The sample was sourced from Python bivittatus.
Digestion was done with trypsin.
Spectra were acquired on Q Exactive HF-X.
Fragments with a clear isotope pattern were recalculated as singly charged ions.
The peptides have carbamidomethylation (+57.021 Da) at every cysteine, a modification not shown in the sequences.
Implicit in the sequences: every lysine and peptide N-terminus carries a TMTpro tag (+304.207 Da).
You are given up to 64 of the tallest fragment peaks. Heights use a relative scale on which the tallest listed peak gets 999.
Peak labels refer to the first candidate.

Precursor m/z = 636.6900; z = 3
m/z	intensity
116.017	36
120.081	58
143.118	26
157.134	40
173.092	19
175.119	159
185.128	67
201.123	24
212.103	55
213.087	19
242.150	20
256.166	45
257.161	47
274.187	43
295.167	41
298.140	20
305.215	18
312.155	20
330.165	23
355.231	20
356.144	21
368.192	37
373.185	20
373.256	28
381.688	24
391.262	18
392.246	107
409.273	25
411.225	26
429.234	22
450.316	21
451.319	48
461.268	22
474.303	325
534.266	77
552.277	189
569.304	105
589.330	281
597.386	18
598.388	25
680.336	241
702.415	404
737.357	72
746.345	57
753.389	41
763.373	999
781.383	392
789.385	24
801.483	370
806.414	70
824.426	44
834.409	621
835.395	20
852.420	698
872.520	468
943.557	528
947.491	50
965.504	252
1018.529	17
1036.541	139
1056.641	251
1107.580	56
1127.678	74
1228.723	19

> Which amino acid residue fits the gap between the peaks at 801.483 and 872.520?
The spacing comes out at 71.037. That corresponds to alanine (A), residue mass 71.037.

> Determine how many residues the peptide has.
It contains 15 residues.

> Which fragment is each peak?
{"y1": 175.12, "y2": 274.19, "y3": 373.26, "y4": 474.30, "y5": 589.33, "y5^2+": 295.17, "y6": 702.42, "y7": 801.48, "y8": 872.52, "y9": 943.56, "y10": 1056.64, "y11": 1127.68, "y12": 1228.72, "b1": 392.25, "b2": 552.28, "b3": 680.34, "b4": 781.38, "b5": 852.42, "b6": 965.50, "b7": 1036.54, "b8": 1107.58, "y2-NH3": 257.16, "b2-H2O": 534.27, "b4-H2O": 763.37, "b5-H2O": 834.41, "b5-NH3": 835.40, "b6-H2O": 947.49, "b7-H2O": 1018.53, "a4": 753.39, "a5": 824.43, "int(AL-CO)": 157.13, "int(TA)": 173.09, "int(AL)": 185.13, "int(TV)": 201.12, "int(AAV)": 242.15, "int(ALA)": 256.17, "int(LDT-H2O)": 312.16, "int(LDT)": 330.17, "int(LAAV)": 355.23, "int(VLDT)": 429.23, "tag ion": 305.22}

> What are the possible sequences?
SCQTALAAVLDTVVR, very high

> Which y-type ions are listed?
y1, y2, y3, y4, y5, y6, y7, y8, y9, y10, y11 and y12.

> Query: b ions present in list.
b1, b2, b3, b4, b5, b6, b7 and b8.